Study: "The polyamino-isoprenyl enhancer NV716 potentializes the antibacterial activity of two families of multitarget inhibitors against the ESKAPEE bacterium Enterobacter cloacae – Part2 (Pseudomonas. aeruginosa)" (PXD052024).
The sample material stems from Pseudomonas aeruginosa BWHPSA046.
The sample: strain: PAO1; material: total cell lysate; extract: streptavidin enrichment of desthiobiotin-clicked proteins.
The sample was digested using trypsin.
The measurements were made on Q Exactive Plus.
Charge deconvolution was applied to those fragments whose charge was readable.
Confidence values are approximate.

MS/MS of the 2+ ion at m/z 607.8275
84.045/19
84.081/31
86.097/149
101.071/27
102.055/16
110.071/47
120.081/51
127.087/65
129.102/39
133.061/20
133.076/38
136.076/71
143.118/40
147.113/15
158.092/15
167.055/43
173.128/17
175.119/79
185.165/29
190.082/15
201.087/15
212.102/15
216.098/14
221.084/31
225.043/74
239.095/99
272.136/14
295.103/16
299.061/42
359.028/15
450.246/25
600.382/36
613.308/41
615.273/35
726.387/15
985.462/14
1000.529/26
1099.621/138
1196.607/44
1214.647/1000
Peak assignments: 84.045 = E-H2O immonium; 86.097 = L/I immonium; 102.055 = E immonium; 158.092 = y(1)-NH3+; 175.119 = y(1)+; 272.136 = b(2)+; 600.382 = y(5)+; 615.273 = b(5)+; 1099.621 = y(9)+; 1214.647 = prec+
Interpretation: DRVEDVVLNR
Match probability: 90%
Chemical formula: C50H87N17O18 | Mass error: -0.9 ppm | Intensity explained: 59% | Backbone bonds with an ion: 4 of 9 | Organism: Pseudomonas aeruginosa | Measured neutral mass: 1213.640 Da | Order not shown by the fragments: V3-D5, V6-N9